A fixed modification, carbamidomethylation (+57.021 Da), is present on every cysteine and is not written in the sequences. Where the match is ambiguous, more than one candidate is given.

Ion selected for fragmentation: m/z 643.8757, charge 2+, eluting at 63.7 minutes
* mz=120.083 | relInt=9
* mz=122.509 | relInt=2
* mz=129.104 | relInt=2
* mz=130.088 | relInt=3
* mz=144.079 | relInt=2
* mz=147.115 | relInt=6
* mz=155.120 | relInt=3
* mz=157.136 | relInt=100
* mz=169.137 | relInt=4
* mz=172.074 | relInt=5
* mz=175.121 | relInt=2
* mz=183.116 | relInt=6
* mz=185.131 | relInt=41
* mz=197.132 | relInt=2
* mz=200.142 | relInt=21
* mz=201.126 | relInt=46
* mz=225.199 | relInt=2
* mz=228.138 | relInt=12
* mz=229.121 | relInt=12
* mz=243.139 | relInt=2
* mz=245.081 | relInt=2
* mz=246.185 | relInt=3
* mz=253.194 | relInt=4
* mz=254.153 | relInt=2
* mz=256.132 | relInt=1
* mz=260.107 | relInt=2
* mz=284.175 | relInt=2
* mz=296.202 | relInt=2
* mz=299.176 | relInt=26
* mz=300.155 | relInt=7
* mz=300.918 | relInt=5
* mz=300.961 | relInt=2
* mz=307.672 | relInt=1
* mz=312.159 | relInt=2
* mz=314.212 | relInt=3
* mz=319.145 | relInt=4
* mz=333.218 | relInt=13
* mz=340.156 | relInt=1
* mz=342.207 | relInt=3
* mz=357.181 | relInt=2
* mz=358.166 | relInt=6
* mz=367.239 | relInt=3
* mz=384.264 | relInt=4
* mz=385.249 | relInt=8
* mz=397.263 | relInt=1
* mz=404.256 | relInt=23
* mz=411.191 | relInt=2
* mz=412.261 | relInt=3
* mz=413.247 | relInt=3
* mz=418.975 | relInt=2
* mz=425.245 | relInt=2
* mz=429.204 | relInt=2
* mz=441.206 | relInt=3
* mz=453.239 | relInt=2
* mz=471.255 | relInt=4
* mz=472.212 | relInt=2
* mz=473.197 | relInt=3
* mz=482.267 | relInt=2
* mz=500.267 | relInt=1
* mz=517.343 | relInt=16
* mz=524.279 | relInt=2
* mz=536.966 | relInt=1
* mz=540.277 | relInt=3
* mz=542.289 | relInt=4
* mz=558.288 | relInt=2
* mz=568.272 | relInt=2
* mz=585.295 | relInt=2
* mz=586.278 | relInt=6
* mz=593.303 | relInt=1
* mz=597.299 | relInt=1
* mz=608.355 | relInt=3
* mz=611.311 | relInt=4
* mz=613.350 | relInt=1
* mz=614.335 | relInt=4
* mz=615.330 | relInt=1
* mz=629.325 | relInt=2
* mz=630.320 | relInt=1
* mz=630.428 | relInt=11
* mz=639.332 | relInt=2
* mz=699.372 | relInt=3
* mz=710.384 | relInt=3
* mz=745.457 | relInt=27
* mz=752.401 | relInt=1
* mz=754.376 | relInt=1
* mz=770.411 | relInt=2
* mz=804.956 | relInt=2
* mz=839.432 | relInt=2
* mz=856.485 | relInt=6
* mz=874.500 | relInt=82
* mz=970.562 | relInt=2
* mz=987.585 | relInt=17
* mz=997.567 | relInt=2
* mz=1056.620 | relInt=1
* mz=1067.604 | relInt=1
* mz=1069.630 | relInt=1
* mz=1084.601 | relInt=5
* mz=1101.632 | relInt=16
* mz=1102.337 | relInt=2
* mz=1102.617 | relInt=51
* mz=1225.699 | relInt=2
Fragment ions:
147.115,y1 +K
246.185,y2 +V
333.218,y3 +S
404.256,y4 +A
517.343,y5 +I
630.428,y6 +I
745.457,y7 +D
874.500,y8 +E
987.585,y9 +I
1102.617,y10 +N[Deamidated]
608.355,y11²⁺ +L
185.131,b2 +AL
413.247,b4 +N[Deamidated]I
542.289,b5 +E
770.411,b7 +DI
129.104,y1-H2O
130.088,y1-NH3
856.485,y8-H2O
970.562,y9-NH3
1084.601,y10-H2O
524.279,b5-H2O
752.401,b7-H2O
157.136,a2
385.249,a4
201.126,internal LN[Deamidated]-CO
229.121,internal LN[Deamidated]
243.139,internal IE
245.081,internal ED
340.156,internal N[Deamidated]IE-H2O
342.207,internal LN[Deamidated]I
358.166,internal N[Deamidated]IE
471.255,internal LN[Deamidated]IE
473.197,internal N[Deamidated]IED
Proposed peptides:
  ALN[Deamidated]IEDIIASVK: 0.99
Modified residues: deamidation on N3 | Formula: C57H99N13O20 | Theoretical neutral mass: 1285.7129 Da | Error: +18.6 ppm | Intensity explained: 69% | From protein: Large ribosomal subunit protein bL12 (rplL, A0A1D2L462) | Taxon: Brochothrix thermosphacta | Neutral mass: 1285.737 Da

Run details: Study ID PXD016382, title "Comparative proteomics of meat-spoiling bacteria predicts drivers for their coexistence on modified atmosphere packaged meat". The sample: material: bacterial cells; medium: meat simulation medium; time: exponential growth phase. Proteins were cut into peptides with trypsin. Spectra from Q Exactive HF-X, fragmentation method HCD.